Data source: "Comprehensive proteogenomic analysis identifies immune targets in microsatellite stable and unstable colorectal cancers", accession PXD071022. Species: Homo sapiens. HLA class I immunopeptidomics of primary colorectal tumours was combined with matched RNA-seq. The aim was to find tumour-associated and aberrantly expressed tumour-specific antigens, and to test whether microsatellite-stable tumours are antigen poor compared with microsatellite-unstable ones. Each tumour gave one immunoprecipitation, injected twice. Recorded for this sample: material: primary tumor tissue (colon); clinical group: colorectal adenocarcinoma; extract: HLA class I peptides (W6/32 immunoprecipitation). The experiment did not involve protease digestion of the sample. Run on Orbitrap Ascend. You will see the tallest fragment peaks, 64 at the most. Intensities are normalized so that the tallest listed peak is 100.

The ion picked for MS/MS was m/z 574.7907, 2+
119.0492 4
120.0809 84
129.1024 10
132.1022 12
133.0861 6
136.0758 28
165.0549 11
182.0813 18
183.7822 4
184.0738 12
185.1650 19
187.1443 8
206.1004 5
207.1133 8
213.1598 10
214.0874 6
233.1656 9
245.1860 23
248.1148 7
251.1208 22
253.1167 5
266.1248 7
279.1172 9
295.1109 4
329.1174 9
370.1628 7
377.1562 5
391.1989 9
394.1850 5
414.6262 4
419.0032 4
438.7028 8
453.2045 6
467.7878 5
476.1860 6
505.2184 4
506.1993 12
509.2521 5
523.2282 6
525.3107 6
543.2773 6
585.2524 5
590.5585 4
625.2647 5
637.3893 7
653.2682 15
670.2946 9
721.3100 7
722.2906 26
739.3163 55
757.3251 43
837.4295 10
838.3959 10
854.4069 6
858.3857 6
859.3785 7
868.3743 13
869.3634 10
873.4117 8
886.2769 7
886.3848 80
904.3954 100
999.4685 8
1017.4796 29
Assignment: QHQEFSFLL
Confidence: 0.99
Runners-up: n/a
Mods: none | Molecular formula: C54H77N13O15 | Theoretical neutral mass: 1147.5662 Da | Error: +0.6 ppm | Bond coverage: 7 of 8 | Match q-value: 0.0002 | From protein: Protein MON2 homolog (MON2, Q7Z3U7) | Position in protein: 263-271 | Taxon: Homo sapiens | Stretches of unproven order: Q1-H2
Assignments:
119.0492 4 ?
120.0809 84 imm(F)
129.1024 10 ?
132.1022 12 y1
133.0861 6 ?
136.0758 28 ?
165.0549 11 ?
182.0813 18 ?
183.7822 4 ?
184.0738 12 ?
185.1650 19 ?
187.1443 8 ?
206.1004 5 ?
207.1133 8 ?
213.1598 10 ?
214.0874 6 ?
233.1656 9 ?
245.1860 23 y2
248.1148 7 b2-H2O
251.1208 22 ?
253.1167 5 ?
266.1248 7 b2
279.1172 9 ?
295.1109 4 ?
329.1174 9 ?
370.1628 7 b6-H2O++
377.1562 5 b3-NH3
391.1989 9 ?
394.1850 5 b3
414.6262 4 ?
419.0032 4 ?
438.7028 8 ?
453.2045 6 ?
467.7878 5 ?
476.1860 6 ?
505.2184 4 b4-H2O
506.1993 12 b4-NH3
509.2521 5 ?
523.2282 6 b4
525.3107 6 ?
543.2773 6 ?
585.2524 5 ?
590.5585 4 ?
625.2647 5 ?
637.3893 7 ?
653.2682 15 b5-NH3
670.2946 9 b5
721.3100 7 ?
722.2906 26 ?
739.3163 55 b6-H2O
757.3251 43 b6
837.4295 10 ?
838.3959 10 ?
854.4069 6 ?
858.3857 6 ?
859.3785 7 ?
868.3743 13 ?
869.3634 10 ?
873.4117 8 ?
886.2769 7 ?
886.3848 80 b7-H2O
904.3954 100 b7
999.4685 8 b8-H2O
1017.4796 29 b8